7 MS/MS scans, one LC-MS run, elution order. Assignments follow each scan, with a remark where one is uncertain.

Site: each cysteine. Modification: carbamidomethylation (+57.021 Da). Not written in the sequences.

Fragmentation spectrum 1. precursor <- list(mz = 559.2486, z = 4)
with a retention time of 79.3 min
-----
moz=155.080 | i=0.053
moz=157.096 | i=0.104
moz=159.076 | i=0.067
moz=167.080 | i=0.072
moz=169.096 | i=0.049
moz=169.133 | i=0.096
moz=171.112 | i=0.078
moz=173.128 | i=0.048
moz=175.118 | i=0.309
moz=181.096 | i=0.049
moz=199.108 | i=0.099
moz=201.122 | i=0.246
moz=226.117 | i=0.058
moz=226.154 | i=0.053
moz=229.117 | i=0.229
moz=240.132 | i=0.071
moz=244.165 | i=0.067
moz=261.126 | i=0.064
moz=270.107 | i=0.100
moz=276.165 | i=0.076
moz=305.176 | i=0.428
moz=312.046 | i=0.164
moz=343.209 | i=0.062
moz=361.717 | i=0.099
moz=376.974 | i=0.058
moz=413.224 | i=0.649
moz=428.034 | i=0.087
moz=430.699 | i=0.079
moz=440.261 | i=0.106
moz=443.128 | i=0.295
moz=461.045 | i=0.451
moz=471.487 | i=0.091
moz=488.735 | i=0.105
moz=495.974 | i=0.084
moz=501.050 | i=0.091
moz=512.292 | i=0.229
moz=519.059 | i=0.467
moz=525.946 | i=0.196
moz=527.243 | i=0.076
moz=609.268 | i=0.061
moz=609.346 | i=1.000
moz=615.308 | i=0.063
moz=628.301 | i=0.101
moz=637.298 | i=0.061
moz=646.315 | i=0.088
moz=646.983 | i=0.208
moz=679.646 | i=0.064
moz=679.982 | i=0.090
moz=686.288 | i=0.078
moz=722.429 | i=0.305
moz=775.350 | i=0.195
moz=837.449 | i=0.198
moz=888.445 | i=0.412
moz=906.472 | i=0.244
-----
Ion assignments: 175.118 (y1); 276.165 (y2); 413.224 (y3); 512.292 (y4); 609.346 (y5); 305.176 (y5²⁺); 722.429 (y6); 361.717 (y6²⁺); 837.449 (y7); 157.096 (b2); 906.472 (y8-H3PO4); 226.154 (a3); 155.080 (internal GP); 201.122 (internal DL-CO); 229.117 (internal DL); 270.107 (internal PGD)
Match: VGPGDDRHS[Phospho]TKS[Phospho]DLPVHTR (low, 60%); or VGPGDDRHST[Phospho]KS[Phospho]DLPVHTR (very low, 30%); or VGPGDDRHS[Phospho]T[Phospho]KSDLPVHTR (very low, 10%)

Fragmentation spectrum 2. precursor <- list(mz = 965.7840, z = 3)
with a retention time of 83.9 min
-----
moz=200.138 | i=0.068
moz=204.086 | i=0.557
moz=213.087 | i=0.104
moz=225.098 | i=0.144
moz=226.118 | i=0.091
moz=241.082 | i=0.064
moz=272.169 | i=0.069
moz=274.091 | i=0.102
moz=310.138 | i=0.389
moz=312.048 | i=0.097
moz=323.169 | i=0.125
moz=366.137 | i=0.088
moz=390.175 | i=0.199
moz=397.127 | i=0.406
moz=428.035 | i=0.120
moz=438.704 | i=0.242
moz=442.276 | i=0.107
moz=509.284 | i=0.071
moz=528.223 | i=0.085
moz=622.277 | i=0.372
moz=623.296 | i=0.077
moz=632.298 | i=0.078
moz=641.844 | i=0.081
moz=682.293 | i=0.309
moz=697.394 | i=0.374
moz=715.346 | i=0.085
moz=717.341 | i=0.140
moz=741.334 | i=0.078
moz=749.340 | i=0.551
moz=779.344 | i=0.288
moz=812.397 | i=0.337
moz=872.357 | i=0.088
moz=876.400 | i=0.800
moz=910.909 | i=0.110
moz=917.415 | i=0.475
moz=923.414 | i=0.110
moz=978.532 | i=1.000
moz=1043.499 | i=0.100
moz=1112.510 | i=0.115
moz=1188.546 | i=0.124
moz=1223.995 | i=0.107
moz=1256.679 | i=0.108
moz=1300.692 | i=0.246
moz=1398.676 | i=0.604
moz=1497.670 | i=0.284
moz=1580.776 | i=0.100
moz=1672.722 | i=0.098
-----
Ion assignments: 528.223 (y4); 682.293 (y6); 779.344 (y7); 390.175 (y7²⁺); 876.400 (y8); 438.704 (y8²⁺); 1188.546 (y11); 1497.670 (y14); 749.340 (y14²⁺); 442.276 (b4); 697.394 (b7); 1398.676 (b13); 715.346 (y7-CH4SO); 812.397 (y8-CH4SO); 717.341 (y14-CH4SO²⁺); 978.532 (b10-H3PO4); 1300.692 (b13-H3PO4); 213.087 (internal PD); 226.118 (internal PQ); 310.138 (internal PPD); 323.169 (internal PPQ); 622.277 (internal PPDPSQ); 632.298 (internal PPQPPD)
Match: RATLGPTPTT[Phospho]PPQPPDPSQPPPGPM[Oxidation]QH (medium, 70%); or RATLGPTPT[Phospho]TPPQPPDPSQPPPGPM[Oxidation]QH (very low, 20%)

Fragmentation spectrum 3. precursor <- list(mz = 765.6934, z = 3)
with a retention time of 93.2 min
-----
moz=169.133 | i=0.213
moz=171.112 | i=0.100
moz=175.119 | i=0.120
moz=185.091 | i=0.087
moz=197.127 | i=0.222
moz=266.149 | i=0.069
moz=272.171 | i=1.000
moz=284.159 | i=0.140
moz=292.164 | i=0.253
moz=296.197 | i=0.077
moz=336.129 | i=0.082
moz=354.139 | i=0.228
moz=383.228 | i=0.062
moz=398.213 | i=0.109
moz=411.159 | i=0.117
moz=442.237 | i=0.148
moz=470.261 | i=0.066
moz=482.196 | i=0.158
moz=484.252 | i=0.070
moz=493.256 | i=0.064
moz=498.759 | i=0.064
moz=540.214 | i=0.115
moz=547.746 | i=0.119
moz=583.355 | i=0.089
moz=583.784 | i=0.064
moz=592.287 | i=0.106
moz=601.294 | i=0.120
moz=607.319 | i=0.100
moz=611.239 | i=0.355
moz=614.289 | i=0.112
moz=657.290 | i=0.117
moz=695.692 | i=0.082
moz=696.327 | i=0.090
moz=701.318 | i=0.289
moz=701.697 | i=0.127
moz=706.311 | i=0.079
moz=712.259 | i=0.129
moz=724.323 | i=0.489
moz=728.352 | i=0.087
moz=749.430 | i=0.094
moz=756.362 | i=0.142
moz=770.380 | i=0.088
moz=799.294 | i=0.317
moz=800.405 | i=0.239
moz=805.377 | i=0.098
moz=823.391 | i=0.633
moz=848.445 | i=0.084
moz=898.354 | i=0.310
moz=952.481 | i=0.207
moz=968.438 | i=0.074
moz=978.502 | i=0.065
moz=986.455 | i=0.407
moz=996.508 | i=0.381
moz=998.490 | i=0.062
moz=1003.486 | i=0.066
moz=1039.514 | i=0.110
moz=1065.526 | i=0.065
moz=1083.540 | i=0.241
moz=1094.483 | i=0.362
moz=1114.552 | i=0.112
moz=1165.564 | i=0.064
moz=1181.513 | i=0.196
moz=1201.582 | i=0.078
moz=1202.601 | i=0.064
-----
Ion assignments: 175.119 (y1); 272.171 (y2); 540.214 (y4); 712.259 (y6); 799.294 (y7); 898.354 (y8); 1094.483 (y10); 547.746 (y10²⁺); 1181.513 (y11); 354.139 (b3); 411.159 (b4); 482.196 (b5); 611.239 (b6); 724.323 (b7); 823.391 (b8); 986.455 (b9); 1114.552 (b10); 1201.582 (b11); 601.294 (b11²⁺); 442.237 (y4-H3PO4); 614.289 (y6-H3PO4); 701.318 (y7-H3PO4); 996.508 (y10-H3PO4); 498.759 (y10-H3PO4²⁺); 1083.540 (y11-H3PO4); 336.129 (b3-H2O); 706.311 (b7-H2O); 805.377 (b8-H2O); 968.438 (b9-H2O); 592.287 (b11-H2O²⁺); 696.327 (a7); 169.133 (internal PV-CO); 185.091 (internal SP); 197.127 (internal PV); 266.149 (internal SPV-H2O); 284.159 (internal SPV); 292.164 (internal YK); 296.197 (internal PVV); 383.228 (internal SPVV)
Match: TDHGAEIVYKSPVVSGDTS[Phospho]PR (fairly high, 95%); or TDHGAEIVYKSPVVSGDT[Phospho]SPR (very low, 5%)
Molecular formula: C95H152N27O37P | Residues the ladder does not order: T1-H3, P12-V13, G16-D17, T18-S19

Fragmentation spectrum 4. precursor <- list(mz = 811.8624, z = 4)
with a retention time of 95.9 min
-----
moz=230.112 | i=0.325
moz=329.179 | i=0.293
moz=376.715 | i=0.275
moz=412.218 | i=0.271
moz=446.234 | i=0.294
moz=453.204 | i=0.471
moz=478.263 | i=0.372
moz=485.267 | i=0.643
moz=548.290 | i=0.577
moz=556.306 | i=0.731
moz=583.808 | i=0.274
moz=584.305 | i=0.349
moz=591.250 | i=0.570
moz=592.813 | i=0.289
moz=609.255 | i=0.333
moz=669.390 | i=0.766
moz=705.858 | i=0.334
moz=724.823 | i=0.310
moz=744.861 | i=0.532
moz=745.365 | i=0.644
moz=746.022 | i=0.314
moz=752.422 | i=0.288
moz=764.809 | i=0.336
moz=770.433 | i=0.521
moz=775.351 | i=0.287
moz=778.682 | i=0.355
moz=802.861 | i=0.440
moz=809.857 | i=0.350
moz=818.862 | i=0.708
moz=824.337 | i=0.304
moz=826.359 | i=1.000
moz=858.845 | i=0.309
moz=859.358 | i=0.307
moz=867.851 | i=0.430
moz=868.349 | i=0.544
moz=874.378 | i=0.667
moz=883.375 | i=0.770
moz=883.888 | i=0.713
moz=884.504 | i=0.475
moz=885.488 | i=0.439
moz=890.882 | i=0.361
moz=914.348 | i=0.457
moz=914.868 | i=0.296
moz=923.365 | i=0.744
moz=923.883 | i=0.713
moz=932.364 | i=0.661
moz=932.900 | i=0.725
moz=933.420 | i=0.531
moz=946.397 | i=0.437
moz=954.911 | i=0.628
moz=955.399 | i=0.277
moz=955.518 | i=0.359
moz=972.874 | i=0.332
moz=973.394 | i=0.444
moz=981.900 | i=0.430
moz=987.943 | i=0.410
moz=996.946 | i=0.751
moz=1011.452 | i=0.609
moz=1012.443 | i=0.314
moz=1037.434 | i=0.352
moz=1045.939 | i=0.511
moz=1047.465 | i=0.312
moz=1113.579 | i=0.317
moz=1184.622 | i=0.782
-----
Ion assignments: 453.204 (y3); 859.358 (y24³⁺); 329.179 (b3); 485.267 (b5); 556.306 (b6); 669.390 (b7); 770.433 (b8); 955.518 (b10); 478.263 (b10²⁺); 1113.579 (b12); 1184.622 (b13); 592.813 (b13²⁺); 609.255 (y5-H3PO4); 932.364 (y8-H2O); 824.337 (y15-H3PO4²⁺); 867.851 (y16-H3PO4²⁺); 981.900 (y18-H3PO4²⁺); 1045.939 (y20-H3PO4²⁺); 752.422 (b8-H2O); 376.715 (b8-H2O²⁺); 548.290 (b12-H2O²⁺); 583.808 (b13-H2O²⁺); 584.305 (b13-NH3²⁺); 230.112 (internal ATG); 868.349 (y16-H3PO4²⁺ 13C)
Match: KAEGVALTNATGAVESTS[Phospho]QAGDRGSVS[Phospho]SYDR (very low, 20%); or KAEGVALTNATGAVESTSQAGDRGS[Phospho]VS[Phospho]SYDR (very low, 15%); or KAEGVALTNATGAVESTS[Phospho]QAGDRGSVSS[Phospho]YDR (very low, 15%); or KAEGVALTNATGAVESTSQAGDRGS[Phospho]VSS[Phospho]YDR (very low, 10%)

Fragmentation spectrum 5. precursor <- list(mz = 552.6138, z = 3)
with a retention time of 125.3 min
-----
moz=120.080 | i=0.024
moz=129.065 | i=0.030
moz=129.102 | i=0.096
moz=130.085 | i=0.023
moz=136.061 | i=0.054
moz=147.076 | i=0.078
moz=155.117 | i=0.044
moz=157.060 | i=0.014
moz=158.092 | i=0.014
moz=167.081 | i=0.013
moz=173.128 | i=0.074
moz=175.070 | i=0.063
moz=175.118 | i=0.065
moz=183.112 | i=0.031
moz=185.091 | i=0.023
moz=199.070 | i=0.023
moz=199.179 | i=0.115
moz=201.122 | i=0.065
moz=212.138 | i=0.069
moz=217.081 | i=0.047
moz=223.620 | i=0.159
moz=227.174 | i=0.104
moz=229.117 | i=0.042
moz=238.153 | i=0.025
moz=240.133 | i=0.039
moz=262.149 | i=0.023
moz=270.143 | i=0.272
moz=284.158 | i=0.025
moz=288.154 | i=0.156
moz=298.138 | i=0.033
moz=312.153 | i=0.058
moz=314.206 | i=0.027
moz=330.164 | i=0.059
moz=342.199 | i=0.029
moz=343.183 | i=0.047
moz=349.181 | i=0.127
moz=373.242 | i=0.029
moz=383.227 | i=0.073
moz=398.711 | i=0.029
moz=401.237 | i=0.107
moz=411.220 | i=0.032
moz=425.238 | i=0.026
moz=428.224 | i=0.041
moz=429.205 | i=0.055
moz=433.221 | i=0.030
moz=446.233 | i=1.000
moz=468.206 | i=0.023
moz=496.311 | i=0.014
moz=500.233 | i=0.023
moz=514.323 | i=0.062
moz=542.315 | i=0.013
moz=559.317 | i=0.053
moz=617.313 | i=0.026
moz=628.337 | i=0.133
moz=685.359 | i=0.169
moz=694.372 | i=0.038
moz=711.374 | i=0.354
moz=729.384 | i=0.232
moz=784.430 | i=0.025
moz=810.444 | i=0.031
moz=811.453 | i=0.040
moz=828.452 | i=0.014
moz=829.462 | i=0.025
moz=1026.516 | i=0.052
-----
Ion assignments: 175.118 (y1); 262.149 (y2); 349.181 (y3); 446.233 (y4); 223.620 (y4²⁺); 559.317 (y5); 175.070 (b2); 288.154 (b3); 401.237 (b4); 514.323 (b5); 829.462 (b8); 158.092 (y1-NH3); 428.224 (y4-H2O); 429.205 (y4-NH3); 628.337 (y6-H3PO4); 729.384 (y7-H3PO4); 828.452 (y8-H3PO4); 157.060 (b2-H2O); 270.143 (b3-H2O); 383.227 (b4-H2O); 496.311 (b5-H2O); 811.453 (b8-H2O); 147.076 (a2); 373.242 (a4); 167.081 (internal PS-H2O); 173.128 (internal SL-CO); 183.112 (internal SL-H2O); 185.091 (internal PS); 199.070 (internal DT-H2O); 199.179 (internal LL-CO); 201.122 (internal SL); 217.081 (internal DT); 227.174 (internal LL); 229.117 (internal LD); 312.153 (internal LDT-H2O); 314.206 (internal SLL); 330.164 (internal LDT); 342.199 (internal LLD)
Match: SSLLLDTVTS[Phospho]IPSSR (fairly high, 95%)
Molecular formula: C67H119N18O28P | Residues the ladder does not order: D6-V8, T9-S10

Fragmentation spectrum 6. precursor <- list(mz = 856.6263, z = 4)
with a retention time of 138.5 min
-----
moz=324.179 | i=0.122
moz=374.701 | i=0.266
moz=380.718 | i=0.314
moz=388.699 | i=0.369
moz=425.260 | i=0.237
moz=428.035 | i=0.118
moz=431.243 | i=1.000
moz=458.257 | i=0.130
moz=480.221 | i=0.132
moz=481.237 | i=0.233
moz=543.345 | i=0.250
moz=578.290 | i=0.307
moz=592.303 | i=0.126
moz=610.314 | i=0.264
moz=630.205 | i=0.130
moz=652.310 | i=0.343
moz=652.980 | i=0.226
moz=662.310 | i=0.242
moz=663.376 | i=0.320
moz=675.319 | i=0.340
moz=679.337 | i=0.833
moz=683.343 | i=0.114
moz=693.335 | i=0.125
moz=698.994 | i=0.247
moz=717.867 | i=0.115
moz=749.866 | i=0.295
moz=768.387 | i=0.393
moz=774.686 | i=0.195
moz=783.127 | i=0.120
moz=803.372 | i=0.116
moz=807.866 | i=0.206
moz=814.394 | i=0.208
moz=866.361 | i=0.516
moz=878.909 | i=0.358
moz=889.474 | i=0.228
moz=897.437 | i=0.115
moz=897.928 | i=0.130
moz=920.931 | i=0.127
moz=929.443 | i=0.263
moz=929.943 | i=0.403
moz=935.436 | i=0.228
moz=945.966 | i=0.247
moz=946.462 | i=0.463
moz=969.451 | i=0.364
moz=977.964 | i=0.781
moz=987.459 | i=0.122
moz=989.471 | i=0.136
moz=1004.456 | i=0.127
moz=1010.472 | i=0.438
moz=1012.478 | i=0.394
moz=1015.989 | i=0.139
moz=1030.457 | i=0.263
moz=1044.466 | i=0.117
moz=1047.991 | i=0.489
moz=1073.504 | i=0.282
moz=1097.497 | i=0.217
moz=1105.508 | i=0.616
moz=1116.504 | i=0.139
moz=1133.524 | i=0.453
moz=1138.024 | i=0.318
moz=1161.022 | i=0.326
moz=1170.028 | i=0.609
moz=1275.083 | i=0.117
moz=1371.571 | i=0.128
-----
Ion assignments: 425.260 (y3); 683.343 (y5); 480.221 (y7²⁺); 1030.457 (y8); 693.335 (y11²⁺); 749.866 (y12²⁺); 814.394 (y13²⁺); 878.909 (y14²⁺); 929.443 (y15²⁺); 977.964 (y16²⁺); 652.310 (y16³⁺); 610.314 (b6); 987.459 (b9); 1116.504 (b10); 897.437 (y15-CH4SO²⁺); 920.931 (y15-NH3²⁺); 945.966 (y16-CH4SO²⁺); 1012.478 (y17-H3PO4²⁺); 1047.991 (y18-H3PO4²⁺); 1105.508 (y19-H3PO4²⁺); 1170.028 (y20-H3PO4²⁺); 1275.083 (y22-H3PO4²⁺); 592.303 (b6-H2O); 679.337 (b7-H3PO4); 889.474 (b9-H3PO4); 969.451 (b9-H2O); 1371.571 (b13-H3PO4); 929.943 (y15²⁺ 13C); 946.462 (y16-CH4SO²⁺ 13C)
Match: TPPSNLS[Phospho]PIEDAS[Phospho]PTEELRQAAEM[Oxidation]EELHR (low, 50%); or T[Phospho]PPSNLSPIEDAS[Phospho]PTEELRQAAEM[Oxidation]EELHR (low, 40%); or TPPS[Phospho]NLSPIEDAS[Phospho]PTEELRQAAEM[Oxidation]EELHR (very low, 5%)

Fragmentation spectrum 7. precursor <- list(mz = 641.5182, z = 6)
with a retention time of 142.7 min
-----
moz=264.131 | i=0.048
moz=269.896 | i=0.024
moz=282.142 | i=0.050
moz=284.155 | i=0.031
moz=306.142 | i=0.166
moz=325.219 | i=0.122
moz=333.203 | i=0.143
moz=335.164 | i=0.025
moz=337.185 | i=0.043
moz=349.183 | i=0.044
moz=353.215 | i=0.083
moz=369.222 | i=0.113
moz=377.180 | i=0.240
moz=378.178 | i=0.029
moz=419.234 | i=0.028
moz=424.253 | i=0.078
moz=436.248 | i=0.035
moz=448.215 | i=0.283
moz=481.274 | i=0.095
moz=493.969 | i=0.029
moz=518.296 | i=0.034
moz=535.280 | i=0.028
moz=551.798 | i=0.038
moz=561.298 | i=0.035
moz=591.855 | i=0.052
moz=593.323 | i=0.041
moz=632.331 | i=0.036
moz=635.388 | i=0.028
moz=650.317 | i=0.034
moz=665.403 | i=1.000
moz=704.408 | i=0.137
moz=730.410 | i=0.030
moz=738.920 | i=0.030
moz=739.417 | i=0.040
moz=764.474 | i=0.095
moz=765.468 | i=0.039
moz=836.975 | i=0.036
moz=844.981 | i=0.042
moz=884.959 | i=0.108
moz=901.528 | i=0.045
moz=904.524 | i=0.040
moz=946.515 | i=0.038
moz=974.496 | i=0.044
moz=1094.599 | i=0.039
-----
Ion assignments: 369.222 (y3); 665.403 (y6); 333.203 (y6²⁺); 764.474 (y7); 901.528 (y8); 591.855 (y11²⁺); 704.408 (y14²⁺); 884.959 (y17²⁺); 306.142 (b3); 377.180 (b4); 448.215 (b5); 561.298 (b6); 632.331 (b7); 738.920 (y15-H3PO4²⁺); 1094.599 (b12-H2O); 349.183 (a4); 264.131 (internal PPS-H2O); 282.142 (internal PPS); 325.219 (internal PVK); 337.185 (internal PPAA); 353.215 (internal PAAL); 419.234 (internal PALH); 424.253 (internal PAALA); 739.417 (y15-H3PO4²⁺ 13C)
Match: [Gln->pyro-Glu]-QPPAALAKPPGTPPSLGTSPVKPPS[Phospho]PGAPALHVPAKPPR (medium, 75%); or [Gln->pyro-Glu]-QPPAALAKPPGTPPSLGTS[Phospho]PVKPPSPGAPALHVPAKPPR (very low, 5%); or [Gln->pyro-Glu]-QPPAALAKPPGT[Phospho]PPSLGTSPVKPPSPGAPALHVPAKPPR (very low, 5%)

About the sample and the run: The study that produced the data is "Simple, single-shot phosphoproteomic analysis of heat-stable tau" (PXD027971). The study's record names Macaca mulatta and Rattus norvegicus. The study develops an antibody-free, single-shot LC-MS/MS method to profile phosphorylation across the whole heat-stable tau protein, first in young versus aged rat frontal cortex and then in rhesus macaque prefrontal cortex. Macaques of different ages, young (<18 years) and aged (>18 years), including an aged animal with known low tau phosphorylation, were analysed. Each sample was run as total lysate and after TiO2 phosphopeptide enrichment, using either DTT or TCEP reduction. Conditions of this sample: material: dorsolateral prefrontal cortex; time: 15.5 years of age; age group: young; extract: heat-stable fraction, TiO2 phosphopeptide enrichment. Protein cleavage by trypsin. The data come from Q Exactive.